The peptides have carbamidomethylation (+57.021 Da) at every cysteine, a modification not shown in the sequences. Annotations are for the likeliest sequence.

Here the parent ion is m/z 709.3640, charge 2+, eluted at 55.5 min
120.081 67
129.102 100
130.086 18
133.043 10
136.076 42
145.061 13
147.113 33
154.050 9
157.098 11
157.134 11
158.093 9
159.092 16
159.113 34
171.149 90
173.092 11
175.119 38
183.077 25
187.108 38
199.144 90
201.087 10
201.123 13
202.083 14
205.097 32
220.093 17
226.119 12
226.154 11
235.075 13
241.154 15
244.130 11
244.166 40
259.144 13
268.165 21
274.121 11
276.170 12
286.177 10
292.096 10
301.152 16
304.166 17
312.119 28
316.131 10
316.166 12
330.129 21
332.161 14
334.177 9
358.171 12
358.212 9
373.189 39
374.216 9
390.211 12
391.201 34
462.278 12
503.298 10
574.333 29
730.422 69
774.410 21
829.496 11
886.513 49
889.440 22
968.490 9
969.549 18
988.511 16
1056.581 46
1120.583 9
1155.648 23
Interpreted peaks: no ion series assigned
Candidates, best first: unknown
Measured neutral mass: 1416.713 Da

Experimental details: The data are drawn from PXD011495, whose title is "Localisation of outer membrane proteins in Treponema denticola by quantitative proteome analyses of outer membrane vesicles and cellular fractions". Sampled organism(s): Treponema denticola ATCC 35405. Sample conditions: strain: ATCC 35405. The peptides come from proteins digested with trypsin. For these measurements the instrument was Q Exactive and fragmentation was done by HCD.